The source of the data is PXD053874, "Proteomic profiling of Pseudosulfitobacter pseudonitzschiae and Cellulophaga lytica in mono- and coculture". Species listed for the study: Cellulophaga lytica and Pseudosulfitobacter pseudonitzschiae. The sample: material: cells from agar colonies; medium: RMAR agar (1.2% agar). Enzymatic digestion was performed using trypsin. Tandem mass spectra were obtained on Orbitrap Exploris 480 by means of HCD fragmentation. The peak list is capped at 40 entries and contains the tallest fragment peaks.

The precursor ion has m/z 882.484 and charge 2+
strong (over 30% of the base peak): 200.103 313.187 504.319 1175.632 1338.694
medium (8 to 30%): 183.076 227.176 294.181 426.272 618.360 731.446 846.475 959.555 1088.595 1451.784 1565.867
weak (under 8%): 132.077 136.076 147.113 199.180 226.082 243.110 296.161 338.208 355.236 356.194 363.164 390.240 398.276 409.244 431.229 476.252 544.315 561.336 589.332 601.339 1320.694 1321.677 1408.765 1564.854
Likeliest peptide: AQLLYSEIDLNPLFK [0.99]
Formula: C83H130N18O24
Explained intensity: 92%
Bond coverage: 12 of 14
Species: Cellulophaga lytica
Observed mass: 1762.953 Da
Order taken from the database: A1-Q2, P12-L13
Labelled peaks: 147.11: y(1) | 294.18: y(2) | 504.32: y(4) | 618.36: y(5) | 731.45: y(6) | 846.48: y(7) | 959.56: y(8) | 1088.60: y(9) | 1175.63: y(10) | 1338.69: y(11) | 1451.78: y(12) | 1564.85: y(13) | 200.10: b(2) | 313.19: b(3) | 426.27: b(4) | 589.33: b(5) | 390.24: y(3)-NH3 | 601.34: y(5)-NH3 | 1320.69: y(11)-H2O | 1321.68: y(11)-NH3 | 183.08: b(2)-NH3 | 296.16: b(3)-NH3 | 409.24: b(4)-NH3 | 398.28: a(4) | 561.34: a(5) | 199.18: internal LL-CO | 227.18: internal LL | 355.24: internal QLL | 136.08: imm(Y) | 1565.87: y(13) iso1